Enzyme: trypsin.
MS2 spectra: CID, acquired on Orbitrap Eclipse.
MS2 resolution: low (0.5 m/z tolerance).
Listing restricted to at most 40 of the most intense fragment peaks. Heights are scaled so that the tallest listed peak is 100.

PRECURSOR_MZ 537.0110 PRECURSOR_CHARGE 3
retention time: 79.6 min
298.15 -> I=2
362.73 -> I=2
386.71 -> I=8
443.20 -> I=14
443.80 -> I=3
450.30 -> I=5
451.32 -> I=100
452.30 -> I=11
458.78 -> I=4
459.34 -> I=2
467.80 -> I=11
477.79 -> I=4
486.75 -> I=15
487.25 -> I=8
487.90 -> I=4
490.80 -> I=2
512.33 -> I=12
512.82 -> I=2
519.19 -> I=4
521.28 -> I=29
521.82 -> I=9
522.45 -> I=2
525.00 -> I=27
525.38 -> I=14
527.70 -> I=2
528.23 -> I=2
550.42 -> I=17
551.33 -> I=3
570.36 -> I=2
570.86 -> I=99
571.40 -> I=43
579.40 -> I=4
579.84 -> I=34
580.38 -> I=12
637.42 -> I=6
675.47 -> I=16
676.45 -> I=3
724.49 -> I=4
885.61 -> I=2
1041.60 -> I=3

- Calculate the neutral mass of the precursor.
  The calculation (m/z − 1.00728) × 3 returns 1608.011 Da.

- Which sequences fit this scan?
  (+304.21)-SLGLPLSSVK(+304.21) [firm]

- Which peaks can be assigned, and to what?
  362.73 = y4++, 386.71 = b5++, 443.20 = b6++, 451.32 = y1+, 452.30 = y1+ isotope, 458.78 = y6-H2O++, 467.80 = y6++, 477.79 = b7-H2O++, 486.75 = b7++, 521.28 = b8-H2O++, 550.42 = y2+, 551.33 = y2+ isotope, 570.86 = b9-H2O++, 579.84 = b9++, 637.42 = y3+, 675.47 = b4+, 676.45 = b4+ isotope, 724.49 = y4+, 885.61 = b6+, 1041.60 = b8-H2O+

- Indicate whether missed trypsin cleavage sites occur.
  No, none.

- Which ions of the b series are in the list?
  b4, b5, b6, b7 and b9.